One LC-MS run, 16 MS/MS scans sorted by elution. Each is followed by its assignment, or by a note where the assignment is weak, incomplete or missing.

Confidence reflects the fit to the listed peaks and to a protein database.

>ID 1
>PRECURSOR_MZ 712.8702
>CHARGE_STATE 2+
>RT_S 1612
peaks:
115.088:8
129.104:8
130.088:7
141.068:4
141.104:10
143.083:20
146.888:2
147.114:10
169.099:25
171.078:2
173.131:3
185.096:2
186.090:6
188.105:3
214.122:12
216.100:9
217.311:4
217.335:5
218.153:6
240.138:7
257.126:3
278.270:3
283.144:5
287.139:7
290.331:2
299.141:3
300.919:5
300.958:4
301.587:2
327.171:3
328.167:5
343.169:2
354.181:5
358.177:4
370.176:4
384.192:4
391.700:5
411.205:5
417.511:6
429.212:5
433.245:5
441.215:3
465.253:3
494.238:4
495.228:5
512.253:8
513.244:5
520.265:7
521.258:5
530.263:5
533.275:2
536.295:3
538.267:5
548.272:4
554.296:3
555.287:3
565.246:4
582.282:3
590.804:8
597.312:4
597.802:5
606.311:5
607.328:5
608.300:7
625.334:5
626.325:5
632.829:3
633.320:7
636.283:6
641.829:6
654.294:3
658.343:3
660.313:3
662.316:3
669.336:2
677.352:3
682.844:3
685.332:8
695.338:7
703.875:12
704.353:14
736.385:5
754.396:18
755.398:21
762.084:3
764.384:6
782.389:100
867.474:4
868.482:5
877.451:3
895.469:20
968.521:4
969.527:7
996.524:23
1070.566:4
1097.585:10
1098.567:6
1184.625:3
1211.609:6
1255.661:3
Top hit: AAANTTLPHS(fo)SGAAK
Probability correct: 85%
Could also be: something else (confidence 15%)
Explained intensity: 58%
Residues the ladder does not order: S11-A13
Matched peaks:
y1	147.114
y2	218.153
y5	433.245
y6	548.272
y7	685.332
y7 2+	343.169
y8	782.389
y8 2+	391.700
y9	895.469
y10	996.524
y11	1097.585
y12	1211.609
y12 2+	606.311
y13 2+	641.829
y14 2+	677.352
b2	143.083
b3	214.122
b4	328.167
b5	429.212
b6	530.263
b9	877.451
y1-H2O	129.104
y1-NH3	130.088
y8-H2O	764.384
y12-H2O 2+	597.312
y12-NH3 2+	597.802
y13-H2O 2+	632.829
y13-NH3 2+	633.320
b5-H2O	411.205
b6-H2O	512.253
b6-NH3	513.244
b7-H2O	625.334
b7-NH3	626.325
a2	115.088
parent-H2O 2+	703.875
parent-NH3 2+	704.353
internal AN	186.090
internal NT-CO	188.105
internal NT	216.100
internal AAN	257.126
internal ANT	287.139
internal AANT	358.177
internal PHS(fo)SGA	565.246

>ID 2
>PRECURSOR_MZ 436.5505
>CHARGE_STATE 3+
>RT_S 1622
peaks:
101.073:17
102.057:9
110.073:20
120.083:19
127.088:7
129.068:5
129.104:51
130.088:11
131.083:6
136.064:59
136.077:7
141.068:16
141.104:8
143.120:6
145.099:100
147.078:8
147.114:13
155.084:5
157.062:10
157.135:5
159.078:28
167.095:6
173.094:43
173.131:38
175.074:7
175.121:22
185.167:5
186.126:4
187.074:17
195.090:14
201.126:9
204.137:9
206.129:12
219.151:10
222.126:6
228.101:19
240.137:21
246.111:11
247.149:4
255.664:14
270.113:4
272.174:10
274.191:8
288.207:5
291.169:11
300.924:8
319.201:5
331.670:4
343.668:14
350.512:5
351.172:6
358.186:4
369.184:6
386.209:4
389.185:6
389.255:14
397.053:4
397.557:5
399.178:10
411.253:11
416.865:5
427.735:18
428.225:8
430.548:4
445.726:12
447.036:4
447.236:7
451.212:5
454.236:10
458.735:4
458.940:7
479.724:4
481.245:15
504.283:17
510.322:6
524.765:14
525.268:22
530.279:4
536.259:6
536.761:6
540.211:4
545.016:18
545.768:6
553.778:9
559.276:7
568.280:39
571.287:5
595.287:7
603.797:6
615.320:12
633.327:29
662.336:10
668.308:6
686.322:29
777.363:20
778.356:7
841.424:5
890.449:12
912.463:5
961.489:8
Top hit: unidentified

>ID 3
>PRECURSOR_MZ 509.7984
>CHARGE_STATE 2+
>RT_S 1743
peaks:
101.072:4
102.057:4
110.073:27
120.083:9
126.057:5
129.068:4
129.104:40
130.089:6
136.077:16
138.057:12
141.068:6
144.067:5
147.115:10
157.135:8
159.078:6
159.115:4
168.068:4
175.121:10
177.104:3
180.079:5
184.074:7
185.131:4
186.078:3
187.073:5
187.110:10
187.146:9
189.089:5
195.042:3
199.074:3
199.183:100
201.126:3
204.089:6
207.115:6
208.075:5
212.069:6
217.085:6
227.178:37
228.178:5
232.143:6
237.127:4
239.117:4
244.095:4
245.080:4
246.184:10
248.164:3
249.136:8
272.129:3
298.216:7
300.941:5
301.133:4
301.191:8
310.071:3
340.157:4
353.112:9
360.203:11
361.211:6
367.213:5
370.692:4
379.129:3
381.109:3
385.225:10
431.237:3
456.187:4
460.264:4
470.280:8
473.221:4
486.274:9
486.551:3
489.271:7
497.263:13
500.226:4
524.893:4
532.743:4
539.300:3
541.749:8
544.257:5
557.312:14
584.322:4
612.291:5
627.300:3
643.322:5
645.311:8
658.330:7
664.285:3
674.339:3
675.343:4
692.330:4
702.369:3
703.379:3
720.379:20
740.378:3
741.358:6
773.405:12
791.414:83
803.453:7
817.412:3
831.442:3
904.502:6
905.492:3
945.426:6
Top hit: LIAYATHTK selected as M+1
Probability correct: 99%
Explained intensity: 51%
Residues the ladder does not order: none
Matched peaks:
y1	147.115
y2	248.164
y3	385.225
y4	486.274
y5	557.312
y6	720.379
y7	791.414
y8	904.502
b2	227.178
b3	298.216
y1-H2O	129.104
y1-NH3	130.089
y3-H2O	367.213
y5-H2O	539.300
y6-H2O	702.369
y7-H2O	773.405
a2	199.183
internal IA-CO	157.135
internal IA	185.131
internal TH	239.117
internal YATH	473.221
imm. H	110.073
imm. Y	136.077

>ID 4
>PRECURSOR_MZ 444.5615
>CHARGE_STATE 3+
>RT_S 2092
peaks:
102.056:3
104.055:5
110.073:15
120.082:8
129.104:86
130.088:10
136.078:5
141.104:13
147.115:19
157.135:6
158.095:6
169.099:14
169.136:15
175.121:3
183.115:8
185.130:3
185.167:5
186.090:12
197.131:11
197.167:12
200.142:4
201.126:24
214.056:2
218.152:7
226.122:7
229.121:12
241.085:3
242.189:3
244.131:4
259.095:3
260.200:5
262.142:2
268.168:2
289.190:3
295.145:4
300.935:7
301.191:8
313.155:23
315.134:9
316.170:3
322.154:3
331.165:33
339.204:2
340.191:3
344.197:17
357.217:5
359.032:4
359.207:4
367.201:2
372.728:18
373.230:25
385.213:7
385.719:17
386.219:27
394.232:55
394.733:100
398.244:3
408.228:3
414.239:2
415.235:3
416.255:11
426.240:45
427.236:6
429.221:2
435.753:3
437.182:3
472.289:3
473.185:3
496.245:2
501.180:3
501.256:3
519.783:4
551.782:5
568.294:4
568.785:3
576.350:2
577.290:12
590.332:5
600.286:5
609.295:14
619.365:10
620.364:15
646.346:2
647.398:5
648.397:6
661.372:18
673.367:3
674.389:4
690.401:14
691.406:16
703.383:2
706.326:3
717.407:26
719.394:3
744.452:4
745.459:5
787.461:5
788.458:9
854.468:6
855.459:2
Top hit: LDTM(ox)HPSMLAAK selected as M+1
Probability correct: 98%
Explained intensity: 25%
Residues the ladder does not order: P6-L9
Matched peaks:
y1	147.115
y2	218.152
y3	289.190
y7	717.407
y7 2+	359.207
y8	854.468
y9 2+	501.256
y10 2+	551.782
y11 2+	609.295
b2	229.121
y1-H2O	129.104
y1-NH3	130.088
y2-H2O	200.142
y10-CH4SO 2+	519.783
y11-H2O 2+	600.286
a2	201.126
imm. M	104.055
imm. H	110.073

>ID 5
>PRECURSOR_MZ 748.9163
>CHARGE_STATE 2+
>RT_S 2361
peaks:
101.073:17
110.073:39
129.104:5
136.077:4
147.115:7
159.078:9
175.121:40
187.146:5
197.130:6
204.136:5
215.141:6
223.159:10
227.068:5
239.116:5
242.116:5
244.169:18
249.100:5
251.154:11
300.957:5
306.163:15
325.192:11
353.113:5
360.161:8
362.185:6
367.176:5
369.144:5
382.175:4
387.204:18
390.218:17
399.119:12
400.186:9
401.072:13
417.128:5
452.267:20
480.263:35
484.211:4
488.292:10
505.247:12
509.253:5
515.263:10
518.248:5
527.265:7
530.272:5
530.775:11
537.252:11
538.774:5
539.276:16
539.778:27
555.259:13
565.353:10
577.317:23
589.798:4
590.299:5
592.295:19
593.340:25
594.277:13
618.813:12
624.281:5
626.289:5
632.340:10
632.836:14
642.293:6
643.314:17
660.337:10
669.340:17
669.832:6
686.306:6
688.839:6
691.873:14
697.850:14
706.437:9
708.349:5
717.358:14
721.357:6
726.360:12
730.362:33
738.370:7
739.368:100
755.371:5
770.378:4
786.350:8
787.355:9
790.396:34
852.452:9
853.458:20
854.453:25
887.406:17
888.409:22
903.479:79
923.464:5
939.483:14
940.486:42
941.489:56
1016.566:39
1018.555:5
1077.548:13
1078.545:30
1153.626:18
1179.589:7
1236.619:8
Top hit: ITQHIIFQQPDR selected as M+1
Probability correct: 99%
Explained intensity: 31%
Source protein: Exodeoxyribonuclease 7 large subunit (xseA, A0A9Q3XSM0)
Residues the ladder does not order: F7-Q8, P10-D11
Matched peaks:
y1	175.121
y3	387.204
y4	515.263
y6	790.396
y7	903.479
y8	1016.566
y9	1153.626
y9 2+	577.317
y11 2+	691.873
b2	215.141
b4	480.263
b6	706.437
y10-H2O 2+	632.340
y10-NH3 2+	632.836
b2-H2O	197.130
b3-H2O	325.192
a2	187.146
a4	452.267
internal TQH	367.176
imm. Q	101.073
imm. H	110.073

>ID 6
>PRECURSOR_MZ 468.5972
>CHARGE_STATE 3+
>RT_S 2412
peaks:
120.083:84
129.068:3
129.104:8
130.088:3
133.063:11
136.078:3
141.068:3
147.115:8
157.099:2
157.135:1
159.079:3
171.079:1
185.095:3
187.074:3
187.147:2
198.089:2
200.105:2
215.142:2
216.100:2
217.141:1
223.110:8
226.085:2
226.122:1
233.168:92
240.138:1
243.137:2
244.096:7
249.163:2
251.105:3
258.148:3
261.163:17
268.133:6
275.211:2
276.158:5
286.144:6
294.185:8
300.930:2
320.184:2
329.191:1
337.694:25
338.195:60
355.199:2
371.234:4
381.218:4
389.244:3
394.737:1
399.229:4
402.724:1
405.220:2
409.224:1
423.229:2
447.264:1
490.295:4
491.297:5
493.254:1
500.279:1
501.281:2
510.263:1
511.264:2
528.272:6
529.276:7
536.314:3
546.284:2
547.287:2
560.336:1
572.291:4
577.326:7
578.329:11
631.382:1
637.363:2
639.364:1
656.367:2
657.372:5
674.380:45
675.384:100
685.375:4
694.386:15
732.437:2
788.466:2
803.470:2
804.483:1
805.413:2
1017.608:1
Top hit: ADAQTLATALGDKK selected as M+1
Probability correct: 90%
Explained intensity: 6%
Source protein: DNA 3'-5' helicase (C122C_0276, A0A9Q3SV67)
Residues the ladder does not order: A1-D2, A3-Q4, T5-L6, G11-D12
Matched peaks:
y1	147.115
y2	275.211
y4	447.264
y5	560.336
y6	631.382
y7	732.437
y8	803.470
y10	1017.608
b2	187.074
y1-H2O	129.104
y1-NH3	130.088
y13-H2O 2+	657.372
a2	159.079

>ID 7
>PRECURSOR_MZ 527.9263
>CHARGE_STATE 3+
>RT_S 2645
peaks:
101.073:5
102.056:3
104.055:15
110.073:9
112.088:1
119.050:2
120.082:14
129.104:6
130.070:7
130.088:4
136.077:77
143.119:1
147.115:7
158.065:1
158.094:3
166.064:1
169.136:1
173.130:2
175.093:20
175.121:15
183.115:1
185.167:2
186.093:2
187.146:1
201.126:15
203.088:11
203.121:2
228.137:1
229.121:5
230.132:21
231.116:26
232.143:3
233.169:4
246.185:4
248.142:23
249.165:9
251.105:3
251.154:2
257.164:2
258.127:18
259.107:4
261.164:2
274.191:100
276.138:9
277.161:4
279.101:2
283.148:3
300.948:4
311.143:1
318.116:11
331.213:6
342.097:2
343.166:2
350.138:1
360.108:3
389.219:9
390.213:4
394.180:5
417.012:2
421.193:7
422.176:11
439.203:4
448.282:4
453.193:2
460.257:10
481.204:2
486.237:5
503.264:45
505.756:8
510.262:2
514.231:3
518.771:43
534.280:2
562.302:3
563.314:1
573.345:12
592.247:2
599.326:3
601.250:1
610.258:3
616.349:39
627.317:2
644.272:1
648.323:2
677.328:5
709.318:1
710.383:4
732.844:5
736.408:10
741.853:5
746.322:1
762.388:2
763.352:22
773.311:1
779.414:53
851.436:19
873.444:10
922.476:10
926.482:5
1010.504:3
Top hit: VEN(deam)DIHYFDTTVK
Probability correct: 85%
Could also be: something else (confidence 15%)
Explained intensity: 22%
Residues the ladder does not order: N3-D4
Matched peaks:
y1	147.115
y2	246.185
y4	448.282
y5	563.314
y6	710.383
y7	873.444
y8	1010.504
y8 2+	505.756
y9 2+	562.302
y11 2+	677.328
y12 2+	741.853
b2	229.121
b6	709.318
y1-H2O	129.104
y1-NH3	130.088
y12-H2O 2+	732.844
a2	201.126
internal EN(deam)D-H2O	342.097
internal EN(deam)D	360.108
imm. E	102.056
imm. H	110.073
imm. F	120.082
imm. Y	136.077

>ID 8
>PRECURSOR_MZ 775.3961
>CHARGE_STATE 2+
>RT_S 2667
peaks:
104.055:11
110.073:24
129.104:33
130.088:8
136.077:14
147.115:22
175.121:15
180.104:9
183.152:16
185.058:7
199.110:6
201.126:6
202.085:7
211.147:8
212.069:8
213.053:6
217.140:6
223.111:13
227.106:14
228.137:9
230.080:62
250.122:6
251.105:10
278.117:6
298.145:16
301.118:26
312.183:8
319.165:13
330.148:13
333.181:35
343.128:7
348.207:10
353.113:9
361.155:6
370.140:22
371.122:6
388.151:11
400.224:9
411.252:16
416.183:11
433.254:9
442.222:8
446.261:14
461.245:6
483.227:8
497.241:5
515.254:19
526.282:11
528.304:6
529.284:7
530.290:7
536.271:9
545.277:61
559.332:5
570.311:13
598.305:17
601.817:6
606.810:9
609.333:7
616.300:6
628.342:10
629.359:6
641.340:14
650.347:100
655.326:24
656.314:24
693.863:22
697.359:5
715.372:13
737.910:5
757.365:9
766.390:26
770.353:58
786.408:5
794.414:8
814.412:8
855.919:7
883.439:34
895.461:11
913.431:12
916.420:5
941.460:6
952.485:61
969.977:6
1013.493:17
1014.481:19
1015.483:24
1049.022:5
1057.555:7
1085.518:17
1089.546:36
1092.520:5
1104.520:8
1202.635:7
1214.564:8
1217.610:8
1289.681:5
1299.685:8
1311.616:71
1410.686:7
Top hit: YSPLHGTGQYIGEK
Probability correct: 99%
Explained intensity: 42%
Specificity: one end was not made by the enzyme
Residues the ladder does not order: G8-Q9, G12-E13
Matched peaks:
y1	147.115
y3	333.181
y5	609.333
y7	794.414
y8	895.461
y9	952.485
y10	1089.546
y10 2+	545.277
y11	1202.635
y11 2+	601.817
y12	1299.685
y12 2+	650.347
y13 2+	693.863
b2	251.105
b4	461.245
b5	598.305
b6	655.326
b9	941.460
b10	1104.520
b11	1217.610
y1-H2O	129.104
y1-NH3	130.088
y10-H2O 2+	536.271
y12-H2O 2+	641.340
b3-H2O	330.148
a2	223.111
a5	570.311
parent-H2O 2+	766.390
internal PLH	348.207
imm. H	110.073
imm. Y	136.077

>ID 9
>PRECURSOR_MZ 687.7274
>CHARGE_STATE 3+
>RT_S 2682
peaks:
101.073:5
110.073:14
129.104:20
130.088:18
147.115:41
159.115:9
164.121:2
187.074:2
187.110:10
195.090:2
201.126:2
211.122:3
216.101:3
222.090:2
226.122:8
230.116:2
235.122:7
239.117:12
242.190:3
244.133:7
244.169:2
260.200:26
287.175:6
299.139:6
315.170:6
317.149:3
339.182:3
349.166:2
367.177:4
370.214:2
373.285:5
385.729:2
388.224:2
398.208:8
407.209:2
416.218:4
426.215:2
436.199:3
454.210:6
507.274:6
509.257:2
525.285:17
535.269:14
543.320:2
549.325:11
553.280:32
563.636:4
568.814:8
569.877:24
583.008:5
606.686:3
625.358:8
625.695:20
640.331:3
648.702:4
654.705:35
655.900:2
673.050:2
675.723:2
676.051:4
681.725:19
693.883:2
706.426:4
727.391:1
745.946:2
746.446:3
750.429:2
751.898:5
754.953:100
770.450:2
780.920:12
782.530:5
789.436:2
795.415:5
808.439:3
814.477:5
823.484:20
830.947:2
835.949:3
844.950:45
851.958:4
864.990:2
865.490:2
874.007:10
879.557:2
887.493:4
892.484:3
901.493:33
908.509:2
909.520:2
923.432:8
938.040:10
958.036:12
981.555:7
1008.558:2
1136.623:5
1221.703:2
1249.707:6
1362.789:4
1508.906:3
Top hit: VSGATHPTGDTVRPALQIIK
Probability correct: 99%
Explained intensity: 82%
Specificity: one end was not made by the enzyme
Residues the ladder does not order: G9-D10, T11-R13, P14-L16
Matched peaks:
y1	147.115
y2	260.200
y3	373.285
y7	782.530
y10 2+	569.877
y12 2+	655.900
y13 2+	706.426
y14	1508.906
y14 2+	754.953
y15 2+	823.484
y16 2+	874.007
y17 2+	909.520
y17 3+	606.686
y18 2+	938.040
y18 3+	625.695
y19 2+	981.555
y19 3+	654.705
b2	187.110
b3	244.133
b4	315.170
b5	416.218
b6	553.280
b10	923.432
b13 2+	640.331
b16 2+	780.920
b17 2+	844.950
b18 2+	901.493
b19 2+	958.036
y1-H2O	129.104
y1-NH3	130.088
y2-H2O	242.190
y14-H2O 2+	745.946
y14-NH3 2+	746.446
y15-H2O 2+	814.477
y16-NH3 2+	865.490
b3-H2O	226.122
b5-H2O	398.208
b6-H2O	535.269
b17-H2O 2+	835.949
b18-H2O 2+	892.484
a2	159.115
a4	287.175
a5	388.224
a6	525.285
parent-H2O 3+	681.725
internal TV	201.126
internal TH-CO	211.122
internal SGA	216.101
internal GAT	230.116
internal HP	235.122
internal TH	239.117
internal SGAT	317.149
internal GATH	367.177
internal ATHP	407.209
imm. Q	101.073
imm. H	110.073

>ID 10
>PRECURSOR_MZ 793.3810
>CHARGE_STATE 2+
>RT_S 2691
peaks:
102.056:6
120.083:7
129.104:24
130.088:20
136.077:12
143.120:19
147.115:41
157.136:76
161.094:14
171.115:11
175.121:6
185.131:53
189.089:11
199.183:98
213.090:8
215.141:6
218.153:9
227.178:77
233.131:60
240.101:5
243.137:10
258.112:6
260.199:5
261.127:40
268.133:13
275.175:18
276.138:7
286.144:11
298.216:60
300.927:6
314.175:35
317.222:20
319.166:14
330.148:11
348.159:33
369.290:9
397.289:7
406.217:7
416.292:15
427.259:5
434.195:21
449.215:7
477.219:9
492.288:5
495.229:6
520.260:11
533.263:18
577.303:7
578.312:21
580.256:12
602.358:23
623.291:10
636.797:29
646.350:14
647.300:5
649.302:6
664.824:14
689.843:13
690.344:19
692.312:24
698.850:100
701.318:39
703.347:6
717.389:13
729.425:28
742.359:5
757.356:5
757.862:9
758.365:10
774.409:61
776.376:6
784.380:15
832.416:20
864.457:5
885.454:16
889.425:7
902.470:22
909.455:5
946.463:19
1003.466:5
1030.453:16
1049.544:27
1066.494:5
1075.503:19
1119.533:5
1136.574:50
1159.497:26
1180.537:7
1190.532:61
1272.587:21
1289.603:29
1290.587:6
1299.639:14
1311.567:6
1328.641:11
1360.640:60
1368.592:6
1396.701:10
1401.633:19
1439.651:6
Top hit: AIELED(-h2o)HFENMGAK
Probability correct: 80%
Could also be: AIELEDHFE(-h2o)NMGAK (confidence 5%); something else (confidence 15%)
Matched peaks (first sequence):
y1	147.115
y2	218.153
y3	275.175
y4	406.217
y5	520.260
y6	649.302
y9	1030.453
y10	1159.497
y10 2+	580.256
y11	1272.587
y11 2+	636.797
y12	1401.633
y12 2+	701.318
y13 2+	757.862
b2	185.131
b3	314.175
b4	427.259
b9	1066.494
b10	1180.537
b12	1368.592
b13	1439.651
y1-H2O	129.104
y1-NH3	130.088
y12-H2O 2+	692.312
a2	157.136
parent-H2O 2+	784.380
internal LED(-h2o)H	477.219
imm. E	102.056
imm. F	120.083
y13 2+ M+1	758.365

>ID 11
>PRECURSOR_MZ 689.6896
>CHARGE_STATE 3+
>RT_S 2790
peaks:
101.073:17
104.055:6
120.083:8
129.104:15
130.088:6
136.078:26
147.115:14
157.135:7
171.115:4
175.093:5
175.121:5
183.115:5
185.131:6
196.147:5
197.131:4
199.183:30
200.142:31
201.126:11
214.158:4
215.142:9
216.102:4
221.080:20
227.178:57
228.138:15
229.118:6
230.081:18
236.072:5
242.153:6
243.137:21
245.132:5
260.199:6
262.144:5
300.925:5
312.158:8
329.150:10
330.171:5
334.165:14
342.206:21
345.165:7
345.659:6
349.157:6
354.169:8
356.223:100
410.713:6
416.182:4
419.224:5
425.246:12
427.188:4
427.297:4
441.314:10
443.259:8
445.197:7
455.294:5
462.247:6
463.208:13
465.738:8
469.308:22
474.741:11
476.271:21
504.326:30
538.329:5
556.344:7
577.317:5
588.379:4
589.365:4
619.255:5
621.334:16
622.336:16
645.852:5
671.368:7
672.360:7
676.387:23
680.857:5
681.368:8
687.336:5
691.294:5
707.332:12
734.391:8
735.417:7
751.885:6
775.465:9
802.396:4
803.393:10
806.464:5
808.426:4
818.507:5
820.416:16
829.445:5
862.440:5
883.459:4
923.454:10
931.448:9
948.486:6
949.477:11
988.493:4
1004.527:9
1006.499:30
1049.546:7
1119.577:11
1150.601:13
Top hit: QGAGHNAAIQIGSQDDPFIK
Probability correct: 99%
Explained intensity: 26%
Source protein: Aldehyde-alcohol dehydrogenase (adhE, A0AB35G039)
Specificity: one end was not made by the enzyme
Residues the ladder does not order: Q1-A8, P17-F18
Matched peaks:
y1	147.115
y2	260.199
y4	504.326
y6	734.391
y7	862.440
y8	949.477
y9	1006.499
y10	1119.577
y12 2+	680.857
b8	707.332
b8 2+	354.169
b9	820.416
b9 2+	410.713
b10	948.486
b10 2+	474.741
y1-H2O	129.104
y1-NH3	130.088
y9-H2O	988.493
y12-NH3 2+	672.360
b7-NH3	619.255
b8-H2O 2+	345.165
b8-NH3 2+	345.659
b9-H2O	802.396
b9-NH3	803.393
b10-NH3	931.448
b10-H2O 2+	465.738
a1	101.073
imm. F	120.083

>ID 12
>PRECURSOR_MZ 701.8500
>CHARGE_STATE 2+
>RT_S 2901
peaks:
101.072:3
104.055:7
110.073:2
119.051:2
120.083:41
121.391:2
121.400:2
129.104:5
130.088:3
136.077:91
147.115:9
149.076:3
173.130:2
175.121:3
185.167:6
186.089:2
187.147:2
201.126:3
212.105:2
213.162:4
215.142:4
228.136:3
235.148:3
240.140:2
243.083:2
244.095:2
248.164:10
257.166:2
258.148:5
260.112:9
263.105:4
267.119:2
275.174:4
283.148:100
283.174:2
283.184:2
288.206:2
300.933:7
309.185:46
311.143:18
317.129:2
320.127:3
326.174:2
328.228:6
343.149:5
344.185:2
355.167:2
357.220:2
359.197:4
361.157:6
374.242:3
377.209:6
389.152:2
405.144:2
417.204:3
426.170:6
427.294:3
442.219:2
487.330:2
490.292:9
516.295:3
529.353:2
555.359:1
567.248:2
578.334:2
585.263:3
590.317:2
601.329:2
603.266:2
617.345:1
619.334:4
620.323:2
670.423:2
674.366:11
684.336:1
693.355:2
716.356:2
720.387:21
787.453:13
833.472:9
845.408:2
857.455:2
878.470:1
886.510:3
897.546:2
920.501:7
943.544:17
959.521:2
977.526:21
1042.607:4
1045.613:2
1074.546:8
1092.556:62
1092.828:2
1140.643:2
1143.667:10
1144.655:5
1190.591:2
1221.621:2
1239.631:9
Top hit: YFN(deam)GSITELETK
Probability correct: 99%
Explained intensity: 64%
Source protein: bis(5'-nucleosyl)-tetraphosphatase (symmetrical) (yqeK, A0A9Q3XVP4)
Residues the ladder does not order: none
Matched peaks:
y1	147.115
y2	248.164
y3	377.209
y4	490.292
y5	619.334
y6	720.387
y7	833.472
y8	920.501
y9	977.526
y10	1092.556
y11	1239.631
y11 2+	620.323
b2	311.143
b3	426.170
y1-H2O	129.104
y1-NH3	130.088
y3-H2O	359.197
y5-H2O	601.329
y9-H2O	959.521
y10-H2O	1074.546
y11-H2O	1221.621
a2	283.148
internal SI-CO	173.130
internal IT-CO	187.147
internal SI	201.126
internal IT	215.142
internal GSI-H2O	240.140
internal GSI	258.148
internal FN(deam)	263.105
internal FN(deam)G	320.127
internal ITE-H2O	326.174
internal ITE	344.185
imm. F	120.083
imm. Y	136.077

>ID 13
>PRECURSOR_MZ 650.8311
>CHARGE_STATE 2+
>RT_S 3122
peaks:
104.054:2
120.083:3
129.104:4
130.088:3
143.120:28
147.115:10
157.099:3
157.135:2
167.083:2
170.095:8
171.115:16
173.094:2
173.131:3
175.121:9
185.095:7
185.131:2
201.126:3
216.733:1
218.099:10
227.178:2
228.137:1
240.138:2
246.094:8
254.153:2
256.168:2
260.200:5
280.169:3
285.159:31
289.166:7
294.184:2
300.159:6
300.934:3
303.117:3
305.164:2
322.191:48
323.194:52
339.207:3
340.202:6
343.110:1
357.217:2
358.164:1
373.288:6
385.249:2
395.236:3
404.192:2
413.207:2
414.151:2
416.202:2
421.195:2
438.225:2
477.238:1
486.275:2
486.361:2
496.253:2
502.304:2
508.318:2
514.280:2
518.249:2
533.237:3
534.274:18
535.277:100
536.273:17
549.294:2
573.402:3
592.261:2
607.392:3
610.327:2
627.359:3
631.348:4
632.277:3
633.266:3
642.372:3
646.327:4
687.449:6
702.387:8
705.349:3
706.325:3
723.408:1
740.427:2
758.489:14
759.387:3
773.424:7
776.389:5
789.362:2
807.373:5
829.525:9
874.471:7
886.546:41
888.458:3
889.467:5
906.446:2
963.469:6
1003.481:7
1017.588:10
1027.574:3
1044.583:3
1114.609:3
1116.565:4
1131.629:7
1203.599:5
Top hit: PSIDELLEDNR
Probability correct: 90%
Explained intensity: 9%
Specificity: one end was not made by the enzyme
Residues the ladder does not order: E5-L6
Matched peaks:
y1	175.121
y2	289.166
y3	404.192
y4	533.237
y5	646.327
y7	888.458
y8	1003.481
y9	1116.565
y10	1203.599
b2	185.095
b4	413.207
b2-H2O	167.083
b3-H2O	280.169
a2	157.099

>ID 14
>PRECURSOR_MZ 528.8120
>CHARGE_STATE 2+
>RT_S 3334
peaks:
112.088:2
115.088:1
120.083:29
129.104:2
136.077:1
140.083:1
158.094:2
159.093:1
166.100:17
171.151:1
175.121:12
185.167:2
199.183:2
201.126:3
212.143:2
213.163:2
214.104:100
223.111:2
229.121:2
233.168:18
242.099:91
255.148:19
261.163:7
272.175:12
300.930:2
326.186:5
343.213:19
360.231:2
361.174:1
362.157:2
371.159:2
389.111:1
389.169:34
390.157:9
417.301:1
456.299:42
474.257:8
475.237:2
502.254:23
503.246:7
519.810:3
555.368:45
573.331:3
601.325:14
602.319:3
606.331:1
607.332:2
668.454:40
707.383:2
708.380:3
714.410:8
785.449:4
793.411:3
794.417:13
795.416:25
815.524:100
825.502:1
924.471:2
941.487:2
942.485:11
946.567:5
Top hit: no reliable match

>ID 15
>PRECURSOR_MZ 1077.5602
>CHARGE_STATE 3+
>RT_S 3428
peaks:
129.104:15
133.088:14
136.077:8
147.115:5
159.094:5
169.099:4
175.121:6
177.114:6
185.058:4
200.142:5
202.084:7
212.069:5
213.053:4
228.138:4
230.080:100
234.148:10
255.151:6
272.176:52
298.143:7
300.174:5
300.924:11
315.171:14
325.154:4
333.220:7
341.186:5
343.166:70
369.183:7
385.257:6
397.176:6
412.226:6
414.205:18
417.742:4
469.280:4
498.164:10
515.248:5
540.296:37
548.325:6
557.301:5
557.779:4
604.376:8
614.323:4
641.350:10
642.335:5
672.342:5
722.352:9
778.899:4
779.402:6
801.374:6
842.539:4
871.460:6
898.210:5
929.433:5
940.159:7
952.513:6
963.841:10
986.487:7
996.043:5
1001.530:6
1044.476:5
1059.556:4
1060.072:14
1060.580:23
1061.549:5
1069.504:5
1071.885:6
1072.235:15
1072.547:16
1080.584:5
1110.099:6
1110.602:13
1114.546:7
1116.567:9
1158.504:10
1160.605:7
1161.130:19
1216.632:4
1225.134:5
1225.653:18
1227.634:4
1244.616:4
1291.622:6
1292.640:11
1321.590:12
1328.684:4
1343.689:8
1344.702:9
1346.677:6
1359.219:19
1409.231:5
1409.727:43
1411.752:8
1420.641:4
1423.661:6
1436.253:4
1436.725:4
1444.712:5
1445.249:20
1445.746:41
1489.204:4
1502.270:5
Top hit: DNLATN(-nh3)GIETTGASHILEGFKPVYDATVVSK
Probability correct: 35%
Could also be: something else (confidence 65%)
Matched peaks:
y1	147.115
y2	234.148
y3	333.220
y6	604.376
y20 2+	1059.556
y21 2+	1110.099
y22 2+	1160.605
y23 2+	1225.134
y27 2+	1409.231
y28 2+	1444.712
b2	230.080
b3	343.166
b4	414.205
b5	515.248
y1-H2O	129.104
y10-H2O	1060.580
y10-NH3	1061.549
y23-NH3 2+	1216.632
y28-NH3 2+	1436.253
b2-H2O	212.069
b2-NH3	213.053
b3-H2O	325.154
b4-NH3	397.176
b22-H2O 2+	1116.567
a2	202.084
a3	315.171
parent-NH3 3+	1071.885
internal TN(-nh3)GI	369.183
imm. Y	136.077
y21 2+ M+1	1110.602

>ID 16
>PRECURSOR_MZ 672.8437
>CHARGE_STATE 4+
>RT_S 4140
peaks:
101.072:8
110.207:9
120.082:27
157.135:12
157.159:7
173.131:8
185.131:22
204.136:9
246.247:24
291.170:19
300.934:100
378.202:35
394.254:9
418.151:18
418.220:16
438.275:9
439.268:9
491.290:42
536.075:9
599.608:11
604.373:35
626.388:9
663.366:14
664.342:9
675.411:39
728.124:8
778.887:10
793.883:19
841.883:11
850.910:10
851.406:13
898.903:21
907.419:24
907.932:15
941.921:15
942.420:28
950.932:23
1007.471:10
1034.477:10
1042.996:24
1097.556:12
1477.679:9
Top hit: QLTIQGSFINPNAFEDSLALLSSGK with a calcium ion in place of two protons (+37.947 Da) (unlocalised)
Probability correct: 40%
Could also be: something else (confidence 60%)
Matched peaks:
y2	204.136
y3	291.170
y4	378.202
y5	491.290
y6	604.373
y7	675.411
y15 2+	793.883
y16 2+	850.910
b4-H2O	438.275
a1	101.072
imm. F	120.082
y16 2+ M+1	851.406

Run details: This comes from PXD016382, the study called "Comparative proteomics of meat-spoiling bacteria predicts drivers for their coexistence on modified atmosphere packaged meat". Conditions of this sample: material: bacterial cells; medium: meat simulation medium; time: exponential growth phase. The digest was prepared with trypsin. Tandem mass spectra were obtained on Q Exactive HF-X by means of HCD fragmentation.